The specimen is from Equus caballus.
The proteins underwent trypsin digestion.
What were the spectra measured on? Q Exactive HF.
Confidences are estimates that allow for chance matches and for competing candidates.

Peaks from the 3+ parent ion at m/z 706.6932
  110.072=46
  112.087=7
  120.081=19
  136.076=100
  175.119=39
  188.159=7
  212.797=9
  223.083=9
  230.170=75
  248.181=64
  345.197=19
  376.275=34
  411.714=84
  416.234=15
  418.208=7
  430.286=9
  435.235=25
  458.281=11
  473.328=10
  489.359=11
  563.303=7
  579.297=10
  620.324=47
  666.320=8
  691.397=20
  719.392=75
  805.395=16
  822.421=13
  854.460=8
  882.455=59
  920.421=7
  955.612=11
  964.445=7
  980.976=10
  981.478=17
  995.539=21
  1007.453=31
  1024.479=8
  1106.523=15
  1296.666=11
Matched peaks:
136.076: imm. Y
411.714: y7 2+
230.170: tag ion
719.392: b5
882.455: b6
620.324: b4
175.119: y1
1007.453: y9-NH3
435.235: y3
995.539: b7
691.397: a5
120.081: imm. F
805.395: y7-NH3
1106.523: y10-NH3
416.234: b2
822.421: y7
1296.666: b10
854.460: a6
1024.479: y9
418.208: y3-NH3
920.421: y8-NH3
112.087: imm. R-NH3
563.303: b3
Top candidate: (tmt)-GEFGVYLVSDGSSRPYR (almost certain)
Mods: a TMT 6/10/11-plex tag on the N-terminus
Formula: C92[13C]4H145N24[15N]O29
Theoretical neutral mass: 2117.0745 Da
Precursor mass error: -7.9 ppm
Share of listed intensity explained: 71%
Bonds covered: 10 of 16
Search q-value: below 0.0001
Neutral mass: 2117.058 Da
Order taken from the database: G1-E2, S9-D10, G11-R14, P15-Y16